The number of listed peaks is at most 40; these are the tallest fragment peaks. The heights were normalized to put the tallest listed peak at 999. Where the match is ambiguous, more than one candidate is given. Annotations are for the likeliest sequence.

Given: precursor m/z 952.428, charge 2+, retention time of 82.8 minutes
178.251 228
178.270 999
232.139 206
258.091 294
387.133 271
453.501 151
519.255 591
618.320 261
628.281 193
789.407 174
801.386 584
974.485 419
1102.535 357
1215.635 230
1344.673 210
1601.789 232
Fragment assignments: 232.139 y2 +GR, 519.255 y5 +SAE, 618.320 y6 +V, 974.485 y9 +NEL, 1102.535 y10 +Q, 1215.635 y11 +L, 1344.673 y12 +E, 1601.789 y14 +PC(cam), 801.386 y14 2+, 258.091 int. PC(cam), 387.133 int. EPC(cam)
Candidate: (ac)-MEPC(cam)ELQNELVSAEGR [firm, 99%]
Theoretical neutral mass: 1902.8452 Da
Explained intensity: 68%
Cleavages seen: 8 of 15
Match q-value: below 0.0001
Protein match: Guanine nucleotide exchange factor MSS4 (Rabif, Q91X96)

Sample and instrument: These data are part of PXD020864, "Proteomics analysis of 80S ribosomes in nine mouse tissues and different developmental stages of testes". The biological material was derived from Mus musculus. Digestion protease: trypsin. Setup: Orbitrap Fusion Lumos, HCD.